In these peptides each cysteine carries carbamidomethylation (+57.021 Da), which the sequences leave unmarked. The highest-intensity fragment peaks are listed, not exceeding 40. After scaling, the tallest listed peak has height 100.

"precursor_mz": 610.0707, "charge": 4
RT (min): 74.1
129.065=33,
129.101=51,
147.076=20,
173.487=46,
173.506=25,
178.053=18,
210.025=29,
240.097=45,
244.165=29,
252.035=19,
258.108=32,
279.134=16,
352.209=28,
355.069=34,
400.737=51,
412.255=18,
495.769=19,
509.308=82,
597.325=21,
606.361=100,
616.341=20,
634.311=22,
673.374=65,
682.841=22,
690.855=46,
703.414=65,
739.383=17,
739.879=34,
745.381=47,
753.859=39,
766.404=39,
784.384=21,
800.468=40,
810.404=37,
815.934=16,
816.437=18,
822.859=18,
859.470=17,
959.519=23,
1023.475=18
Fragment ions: y2+ +PK (244.165), y4+ +PA (412.255), y5+ +P (509.308), y6+ +P (606.361), y7+ +P (703.414), y7++ (352.209), y8+ +P (800.468), y8++ (400.737), b2+ +EQ (258.108), y1-H2O+ (129.101), b2-H2O+ (240.097), b9-H2O+ (1023.475), b13-H2O++ (753.859), b14-H2O++ (810.404), internal PEKEL (597.325)
Plausible peptides: {"EQPLKSDQDPEKELPPPPPAPK": "90%"}
Mods: none | Formula: C109H173N27O36 | Monoisotopic mass: 2436.2537 Da | Precursor error: +0.0 ppm | Intensity explained: 49% | From protein: Tudor domain-containing protein 7 (Tdrd7, Q8K1H1) | Location: 293-314 | Neutral mass: 2436.254 Da | Stretches of unproven order: E1-Q2, P3-L14, P19-A20, P21-K22

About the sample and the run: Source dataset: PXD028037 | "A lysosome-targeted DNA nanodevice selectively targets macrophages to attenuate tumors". Organism of origin: Mus musculus. Proteins were proteolysed with trypsin. Instrument used: Orbitrap Fusion Lumos. Fragmentation used: HCD.